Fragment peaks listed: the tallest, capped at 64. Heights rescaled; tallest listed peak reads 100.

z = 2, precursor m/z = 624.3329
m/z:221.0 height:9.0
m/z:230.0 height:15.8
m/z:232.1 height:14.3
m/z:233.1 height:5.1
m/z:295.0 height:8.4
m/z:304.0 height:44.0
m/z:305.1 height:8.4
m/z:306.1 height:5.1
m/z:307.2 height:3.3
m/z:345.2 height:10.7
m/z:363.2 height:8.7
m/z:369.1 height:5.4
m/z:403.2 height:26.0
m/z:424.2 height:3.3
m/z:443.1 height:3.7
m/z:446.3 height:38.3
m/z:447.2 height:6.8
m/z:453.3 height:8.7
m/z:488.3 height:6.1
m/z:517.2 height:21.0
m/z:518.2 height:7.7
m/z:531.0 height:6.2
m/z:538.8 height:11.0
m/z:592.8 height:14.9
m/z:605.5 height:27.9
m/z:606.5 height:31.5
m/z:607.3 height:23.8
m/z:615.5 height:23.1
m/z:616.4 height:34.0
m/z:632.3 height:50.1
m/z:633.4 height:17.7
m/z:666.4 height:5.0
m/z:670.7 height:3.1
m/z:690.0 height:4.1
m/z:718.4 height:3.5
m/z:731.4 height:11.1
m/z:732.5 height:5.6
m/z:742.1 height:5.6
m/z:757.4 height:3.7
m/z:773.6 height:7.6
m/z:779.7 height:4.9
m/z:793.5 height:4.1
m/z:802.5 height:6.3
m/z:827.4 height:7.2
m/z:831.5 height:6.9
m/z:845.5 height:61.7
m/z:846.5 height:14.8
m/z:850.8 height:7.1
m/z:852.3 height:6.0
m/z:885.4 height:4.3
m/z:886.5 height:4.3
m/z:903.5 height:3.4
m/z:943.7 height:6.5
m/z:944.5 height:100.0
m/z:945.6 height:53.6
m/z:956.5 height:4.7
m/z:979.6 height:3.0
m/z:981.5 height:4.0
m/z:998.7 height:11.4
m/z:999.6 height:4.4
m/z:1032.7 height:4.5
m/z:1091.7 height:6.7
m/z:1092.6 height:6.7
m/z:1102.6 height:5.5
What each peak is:
944.5  y8+
845.5  y7+
945.6  y8+ M+1
632.3  y5+
304.0  b2+
446.3  y4+
616.4  b5+
403.2  b3+
615.5  precursor-H2O++
517.2  b4+
633.4  y5+ M+1
846.5  y7+ M+1
232.1  y2+
731.4  y6+
345.2  y3+
518.2  b4+ M+1
827.4  y7-H2O+
447.2  y4+ M+1
1091.7  y9+
732.5  y6+ M+1
885.4  b7-H2O+
903.5  b7+
Peptide call: [Carbamidomethyl]-VM[Oxidation]VNVWTIGR
ID confidence: 0.90
Other possibilities: none
Matched intensity: 63% | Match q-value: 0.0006 | Neutral mass: 1246.651 Da | Order not fixed by the main ion series: G9-R10

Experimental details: Organism: Populus tremula x Populus alba. Conditions of this sample: strain: INRA 717-1B4; material: leaf; extract: chitin bead affinity pull-down, SDS-PAGE gel slice in-gel tryptic digest. Protease for the digest: trypsin. The data come from LTQ Orbitrap Velos. Fragment m/z values are accurate only to about 0.5.